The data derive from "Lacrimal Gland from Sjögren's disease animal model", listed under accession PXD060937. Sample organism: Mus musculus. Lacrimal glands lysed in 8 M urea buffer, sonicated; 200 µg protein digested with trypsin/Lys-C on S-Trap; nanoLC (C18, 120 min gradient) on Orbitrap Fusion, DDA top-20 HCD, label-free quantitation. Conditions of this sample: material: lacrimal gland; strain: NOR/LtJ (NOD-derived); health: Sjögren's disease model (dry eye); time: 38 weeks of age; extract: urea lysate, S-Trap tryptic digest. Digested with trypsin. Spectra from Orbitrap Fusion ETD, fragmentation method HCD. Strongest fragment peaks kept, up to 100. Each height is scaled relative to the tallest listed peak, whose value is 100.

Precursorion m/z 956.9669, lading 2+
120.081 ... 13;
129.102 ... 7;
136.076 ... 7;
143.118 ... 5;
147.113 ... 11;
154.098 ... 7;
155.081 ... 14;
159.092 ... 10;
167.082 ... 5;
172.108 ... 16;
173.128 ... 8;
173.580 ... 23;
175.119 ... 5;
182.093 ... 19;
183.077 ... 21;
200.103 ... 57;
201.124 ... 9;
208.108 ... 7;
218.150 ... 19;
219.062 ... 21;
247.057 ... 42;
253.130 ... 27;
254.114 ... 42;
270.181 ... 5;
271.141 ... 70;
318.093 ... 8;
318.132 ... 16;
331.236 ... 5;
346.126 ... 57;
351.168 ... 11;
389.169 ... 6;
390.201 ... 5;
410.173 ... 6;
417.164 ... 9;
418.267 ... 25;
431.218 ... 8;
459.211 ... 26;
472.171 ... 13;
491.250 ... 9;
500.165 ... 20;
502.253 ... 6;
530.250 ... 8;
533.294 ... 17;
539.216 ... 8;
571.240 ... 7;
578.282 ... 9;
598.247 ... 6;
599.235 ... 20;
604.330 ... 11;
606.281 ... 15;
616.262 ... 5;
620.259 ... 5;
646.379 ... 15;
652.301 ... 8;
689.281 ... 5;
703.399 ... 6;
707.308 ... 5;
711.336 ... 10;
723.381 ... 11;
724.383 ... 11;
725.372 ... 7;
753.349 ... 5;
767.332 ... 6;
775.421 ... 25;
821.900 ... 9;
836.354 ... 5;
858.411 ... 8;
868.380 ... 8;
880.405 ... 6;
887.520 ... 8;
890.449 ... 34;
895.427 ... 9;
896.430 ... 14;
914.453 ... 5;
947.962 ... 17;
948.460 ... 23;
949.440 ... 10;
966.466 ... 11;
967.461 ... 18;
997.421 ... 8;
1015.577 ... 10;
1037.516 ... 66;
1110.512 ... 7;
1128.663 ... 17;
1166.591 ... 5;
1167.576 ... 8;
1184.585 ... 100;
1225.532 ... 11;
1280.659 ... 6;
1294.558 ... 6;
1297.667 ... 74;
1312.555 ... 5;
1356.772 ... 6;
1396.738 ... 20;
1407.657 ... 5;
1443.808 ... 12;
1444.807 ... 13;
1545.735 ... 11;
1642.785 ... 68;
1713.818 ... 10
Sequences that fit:
1) QAAPC[Methylthio]VLFFDELDSIAK (0.99)
Mods: methylthio (MMTS) blocking on C5 | Formula: C86H133N19O26S2 | Theoretical neutral mass: 1911.9111 Da | Intensity explained: 70% | Backbone bonds with an ion: 15 of 16 | Order not fixed by the main ion series: Q1-A2
Assigned peaks: {"120.08": "imm(F)", "129.10": "y1-H2O+", "147.11": "y1+", "172.11": "a2+", "182.09": "b2-H2O+", "183.08": "b2-NH3+", "200.10": "b2+", "201.12": "y2-NH3+", "218.15": "y2+", "219.06": "internal PC[Methylthio]-CO", "247.06": "internal PC[Methylthio]", "253.13": "b3-H2O+", "254.11": "b3-NH3+", "271.14": "b3+", "318.09": "internal APC[Methylthio]", "331.24": "y3+", "346.13": "internal PC[Methylthio]V", "351.17": "b4-NH3+", "410.17": "internal FFD", "417.16": "internal APC[Methylthio]V", "418.27": "y4+", "459.21": "internal PC[Methylthio]VL", "500.17": "b5-NH3+", "533.29": "y5+", "539.22": "internal FFDE", "598.25": "b6-H2O+", "599.24": "b6-NH3+", "606.28": "internal PC[Methylthio]VLF", "616.26": "b6+", "646.38": "y6+", "711.34": "b7-H2O+", "753.35": "internal PC[Methylthio]VLFF", "775.42": "y7+", "821.90": "y14++", "890.45": "y8+", "947.96": "p-H2O++", "948.46": "p-H2O++ 13C", "1037.52": "y9+", "1184.59": "y10+", "1297.67": "y11+", "1396.74": "y12+", "1545.74": "y13+", "1642.79": "y14+", "1713.82": "y15+"}